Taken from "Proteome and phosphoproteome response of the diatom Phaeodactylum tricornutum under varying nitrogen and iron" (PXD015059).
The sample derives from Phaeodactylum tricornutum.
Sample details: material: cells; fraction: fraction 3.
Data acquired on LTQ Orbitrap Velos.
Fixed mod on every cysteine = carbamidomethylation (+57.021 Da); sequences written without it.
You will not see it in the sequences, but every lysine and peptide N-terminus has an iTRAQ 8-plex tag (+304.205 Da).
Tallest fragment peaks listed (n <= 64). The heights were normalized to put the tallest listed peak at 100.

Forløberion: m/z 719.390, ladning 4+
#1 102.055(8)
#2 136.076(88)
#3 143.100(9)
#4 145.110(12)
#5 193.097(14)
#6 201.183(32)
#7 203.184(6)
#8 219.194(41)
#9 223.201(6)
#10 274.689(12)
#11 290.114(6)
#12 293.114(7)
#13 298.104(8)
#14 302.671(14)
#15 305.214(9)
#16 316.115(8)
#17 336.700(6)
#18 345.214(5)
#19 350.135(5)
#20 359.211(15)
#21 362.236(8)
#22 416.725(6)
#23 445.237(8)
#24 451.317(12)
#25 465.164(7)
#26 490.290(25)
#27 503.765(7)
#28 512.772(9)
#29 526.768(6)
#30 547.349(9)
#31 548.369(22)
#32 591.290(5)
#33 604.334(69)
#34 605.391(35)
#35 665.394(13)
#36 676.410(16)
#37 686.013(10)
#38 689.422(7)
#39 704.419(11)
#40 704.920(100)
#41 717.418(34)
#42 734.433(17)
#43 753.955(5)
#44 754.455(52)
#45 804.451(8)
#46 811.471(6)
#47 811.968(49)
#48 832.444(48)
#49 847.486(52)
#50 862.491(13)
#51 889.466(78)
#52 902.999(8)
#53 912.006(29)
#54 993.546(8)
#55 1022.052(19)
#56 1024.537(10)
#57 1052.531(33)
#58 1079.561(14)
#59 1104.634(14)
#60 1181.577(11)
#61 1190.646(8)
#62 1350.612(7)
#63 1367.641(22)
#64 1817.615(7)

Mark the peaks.
451.317 (y1 +K), 548.369 (y2 +P), 274.689 (y2++), 605.391 (y3 +G), 734.433 (y4 +E), 862.491 (y5 +Q), 676.410 (y7++ +GK), 704.920 (y8++ +G), 754.455 (y9++ +V), 811.968 (y10++ +D), 847.486 (y11++ +A), 912.006 (y12++ +E), 993.546 (y13++ +Y), 1022.052 (y14++ +G), 1079.561 (y15++ +D), 362.236 (b1 +G), 490.290 (b2 +Q), 604.334 (b3 +N), 717.418 (b4 +I), 832.444 (b5 +D), 889.466 (b6 +G), 1052.531 (b7 +Y), 1181.577 (b8 +E), 1367.641 (b10 +AD), 359.211 (y4-NH3++), 902.999 (y12-H2O++), 1350.612 (b10-NH3), 689.422 (a4), 804.451 (a5), 1024.537 (a7), 293.114 (int(YE)), 298.104 (int(EAD-H2O)), 316.115 (int(EAD)), 350.135 (int(GYE)), 465.164 (int(DGYE)), 547.349 (int(GGK)), 102.055 (imm. E), 136.076 (imm. Y), 305.214 (intact tag)

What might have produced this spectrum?
GQNIDGYEADVGGKQEGPK
Assignment confidence: confident, 99%